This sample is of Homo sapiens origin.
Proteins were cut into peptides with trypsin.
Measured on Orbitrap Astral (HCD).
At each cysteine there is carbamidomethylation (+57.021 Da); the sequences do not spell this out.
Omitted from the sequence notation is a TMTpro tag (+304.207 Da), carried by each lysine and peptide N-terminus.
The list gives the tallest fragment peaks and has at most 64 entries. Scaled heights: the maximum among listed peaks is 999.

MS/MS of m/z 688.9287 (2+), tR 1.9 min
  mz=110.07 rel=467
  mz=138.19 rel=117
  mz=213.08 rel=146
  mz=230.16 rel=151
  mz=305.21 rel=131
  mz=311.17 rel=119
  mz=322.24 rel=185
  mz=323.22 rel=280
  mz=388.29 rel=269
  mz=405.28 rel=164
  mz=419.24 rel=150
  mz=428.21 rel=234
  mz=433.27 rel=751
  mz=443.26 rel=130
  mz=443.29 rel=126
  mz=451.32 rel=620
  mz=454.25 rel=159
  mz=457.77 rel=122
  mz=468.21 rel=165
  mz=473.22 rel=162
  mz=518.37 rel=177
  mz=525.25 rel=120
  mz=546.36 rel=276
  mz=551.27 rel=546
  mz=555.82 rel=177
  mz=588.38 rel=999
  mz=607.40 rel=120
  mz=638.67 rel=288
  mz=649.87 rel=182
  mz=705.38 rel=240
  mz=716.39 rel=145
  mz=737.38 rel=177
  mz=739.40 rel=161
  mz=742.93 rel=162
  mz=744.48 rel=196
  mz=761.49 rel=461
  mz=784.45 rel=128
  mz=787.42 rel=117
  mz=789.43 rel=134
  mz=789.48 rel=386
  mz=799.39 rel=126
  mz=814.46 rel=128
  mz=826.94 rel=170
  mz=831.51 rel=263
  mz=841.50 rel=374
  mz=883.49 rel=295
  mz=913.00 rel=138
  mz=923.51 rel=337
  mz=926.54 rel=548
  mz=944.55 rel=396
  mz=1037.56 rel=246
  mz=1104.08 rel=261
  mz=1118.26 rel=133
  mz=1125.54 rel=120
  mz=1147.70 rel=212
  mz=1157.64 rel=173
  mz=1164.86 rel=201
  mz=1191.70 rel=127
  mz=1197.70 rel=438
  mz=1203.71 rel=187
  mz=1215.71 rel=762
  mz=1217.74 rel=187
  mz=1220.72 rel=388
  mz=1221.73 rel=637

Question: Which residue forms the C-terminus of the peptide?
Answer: Lysine, symbol K.

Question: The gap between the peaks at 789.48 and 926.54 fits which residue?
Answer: For a gap of 137.06, the match is histidine (H), with residue mass 137.06.

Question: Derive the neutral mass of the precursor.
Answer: The neutral mass is 1375.843 Da, from (m/z − 1.00728) × 2.

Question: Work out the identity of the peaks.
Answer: y1 451.32 | y2 588.38 | y4 744.48 | y5 831.51 | b1 433.27 | b2 546.36 | b5 789.48 | b6 926.54 | a1 405.28 | a2 518.37 | a5 761.49 | imm(H) 110.07

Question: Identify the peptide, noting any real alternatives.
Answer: QISGVHK 90%

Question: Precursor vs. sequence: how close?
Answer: Expected m/z 688.9289; deviation -0.3 ppm.

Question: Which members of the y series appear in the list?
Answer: y1, y2, y4 and y5.

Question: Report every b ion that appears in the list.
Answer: b1, b2, b5 and b6.

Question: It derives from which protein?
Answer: Integrin beta-4 (ITGB4, P16144), residues 857 to 863.